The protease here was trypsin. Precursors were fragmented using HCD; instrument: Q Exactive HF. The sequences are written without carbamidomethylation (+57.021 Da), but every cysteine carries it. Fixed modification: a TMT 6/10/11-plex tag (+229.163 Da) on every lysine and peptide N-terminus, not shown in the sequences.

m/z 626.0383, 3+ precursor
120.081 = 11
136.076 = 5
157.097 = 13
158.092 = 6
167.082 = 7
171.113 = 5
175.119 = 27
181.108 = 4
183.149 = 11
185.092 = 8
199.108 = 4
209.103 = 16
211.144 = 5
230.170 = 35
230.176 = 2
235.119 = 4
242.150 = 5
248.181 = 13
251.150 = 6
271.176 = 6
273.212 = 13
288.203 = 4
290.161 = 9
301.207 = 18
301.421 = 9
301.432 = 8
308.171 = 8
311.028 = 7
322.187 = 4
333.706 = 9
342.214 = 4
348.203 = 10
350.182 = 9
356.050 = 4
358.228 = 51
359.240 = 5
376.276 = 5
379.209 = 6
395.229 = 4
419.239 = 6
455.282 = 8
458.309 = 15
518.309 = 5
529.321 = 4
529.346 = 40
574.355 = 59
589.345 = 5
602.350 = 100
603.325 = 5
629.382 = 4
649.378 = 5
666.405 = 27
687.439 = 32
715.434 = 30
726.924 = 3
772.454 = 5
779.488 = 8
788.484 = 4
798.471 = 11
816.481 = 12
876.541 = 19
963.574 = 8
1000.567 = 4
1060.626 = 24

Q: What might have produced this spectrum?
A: AGPFLTPSPLHAVALR (99%)

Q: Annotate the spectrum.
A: 175.119 (y1+), 288.203 (y2+), 359.240 (y3+), 458.309 (y4+), 529.346 (y5+), 666.405 (y6+), 333.706 (y6++), 779.488 (y7+), 876.541 (y8+), 963.574 (y9+), 1060.626 (y10+), 301.207 (b1+), 358.228 (b2+), 455.282 (b3+), 602.350 (b4+), 715.434 (b5+), 816.481 (b6+), 1000.567 (b8+), 158.092 (y1-NH3+), 271.176 (y2-NH3+), 342.214 (y3-NH3+), 649.378 (y6-NH3+), 798.471 (b6-H2O+), 273.212 (a1+), 574.355 (a4+), 687.439 (a5+), 788.484 (a6+), 157.097 (PS-CO internal), 167.082 (PS-H2O internal), 171.113 (AV internal), 181.108 (HA-CO internal), 183.149 (PL-CO internal), 185.092 (PS internal), 199.108 (TP internal), 209.103 (HA internal), 211.144 (PL internal), 242.150 (AVA internal), 251.150 (LH internal), 308.171 (HAV internal), 322.187 (LHA internal), 348.203 (PLH internal), 379.209 (HAVA internal), 395.229 (PSPL internal), 419.239 (PLHA internal), 518.309 (PLHAV internal), 589.345 (PLHAVA internal), 603.325 (PSPLHA internal), 120.081 (immonium F), 230.170 (intact tag)

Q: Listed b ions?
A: b1, b2, b3, b4, b5, b6 and b8.

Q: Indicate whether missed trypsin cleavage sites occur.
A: No.